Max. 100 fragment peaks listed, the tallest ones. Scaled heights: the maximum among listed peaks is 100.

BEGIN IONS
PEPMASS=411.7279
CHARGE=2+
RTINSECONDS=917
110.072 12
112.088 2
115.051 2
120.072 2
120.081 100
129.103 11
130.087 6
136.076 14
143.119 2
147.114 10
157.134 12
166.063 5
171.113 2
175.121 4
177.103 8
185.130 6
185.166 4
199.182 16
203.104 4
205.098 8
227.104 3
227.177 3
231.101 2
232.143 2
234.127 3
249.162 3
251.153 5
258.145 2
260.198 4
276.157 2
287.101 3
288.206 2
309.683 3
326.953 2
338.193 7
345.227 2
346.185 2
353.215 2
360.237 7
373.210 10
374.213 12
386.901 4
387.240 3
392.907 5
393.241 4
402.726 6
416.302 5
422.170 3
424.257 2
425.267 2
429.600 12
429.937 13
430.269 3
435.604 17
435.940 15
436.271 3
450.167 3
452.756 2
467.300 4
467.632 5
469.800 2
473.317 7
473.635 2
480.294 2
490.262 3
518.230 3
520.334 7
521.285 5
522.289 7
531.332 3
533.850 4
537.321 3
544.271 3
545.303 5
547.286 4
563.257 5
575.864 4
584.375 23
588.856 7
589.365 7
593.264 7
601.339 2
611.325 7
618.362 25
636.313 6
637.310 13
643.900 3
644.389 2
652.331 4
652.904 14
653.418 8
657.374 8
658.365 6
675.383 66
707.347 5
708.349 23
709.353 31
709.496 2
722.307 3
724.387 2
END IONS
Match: FGSDRLK
Probability correct: 0.99
Runners-up: none
PTMs: none | Elemental formula: C36H59N11O11 | Monoisotopic mass: 821.4396 Da | Explained intensity: 37% | Observed mass: 821.441 Da | Specificity: one end was not made by the enzyme
Fragment assignments:
* 112.088 = R-NH3 immonium
* 120.081 = F immonium
* 129.103 = y1-H2O
* 130.087 = y1-NH3
* 147.114 = y1
* 177.103 = a2
* 205.098 = b2
* 260.198 = y2
* 309.683 = y5++
* 338.193 = y6++
* 402.726 = p-H2O++
* 416.302 = y3
* 531.332 = y4
* 563.257 = b5
* 601.339 = y5-NH3
* 618.362 = y5
* 657.374 = y6-H2O
* 658.365 = y6-NH3
* 675.383 = y6

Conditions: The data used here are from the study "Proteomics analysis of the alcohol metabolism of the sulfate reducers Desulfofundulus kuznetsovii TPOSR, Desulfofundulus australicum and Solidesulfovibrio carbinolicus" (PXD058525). The sample: material: cells; genotype: wild type; treatment: electron donor: ethanol; dose: 20 mM; medium: sulfate basal medium with cobalt and vitamin B12; time: mid-exponential phase. enzyme=trypsin. The instrument in this experiment was Orbitrap Exploris 480; ions were fragmented by HCD.